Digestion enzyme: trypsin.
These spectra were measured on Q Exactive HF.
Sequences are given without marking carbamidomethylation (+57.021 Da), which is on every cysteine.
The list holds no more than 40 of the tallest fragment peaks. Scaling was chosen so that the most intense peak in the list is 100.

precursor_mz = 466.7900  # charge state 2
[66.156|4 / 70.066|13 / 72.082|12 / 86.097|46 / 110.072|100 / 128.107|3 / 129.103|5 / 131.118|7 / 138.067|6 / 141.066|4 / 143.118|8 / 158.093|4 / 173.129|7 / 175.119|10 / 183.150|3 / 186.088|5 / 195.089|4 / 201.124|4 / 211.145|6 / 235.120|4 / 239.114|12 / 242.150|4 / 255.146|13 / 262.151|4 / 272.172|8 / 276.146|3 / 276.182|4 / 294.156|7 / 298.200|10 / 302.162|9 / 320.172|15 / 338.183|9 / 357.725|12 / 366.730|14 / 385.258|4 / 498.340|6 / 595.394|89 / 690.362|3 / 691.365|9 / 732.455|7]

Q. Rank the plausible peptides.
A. VTHPLLPR - 99%

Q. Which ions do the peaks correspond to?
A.
imm. P: 70.066
imm. V: 72.082
imm. L/I: 86.097
imm. H: 110.072
y1-NH3: 158.093
a2: 173.129
y1: 175.119
int. PL-CO: 183.150
b2: 201.124
int. PL: 211.145
int. HP: 235.120
int. TH: 239.114
y2-NH3: 255.146
y2: 272.172
y5^2: 298.200
b3-H2O: 320.172
b3: 338.183
y6^2: 366.730
y3: 385.258
y4: 498.340
y5: 595.394
y6: 732.455

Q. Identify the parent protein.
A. Vitellogenin B (A0A4Y5R7W2, Locusta migratoria), residues 1031 to 1038.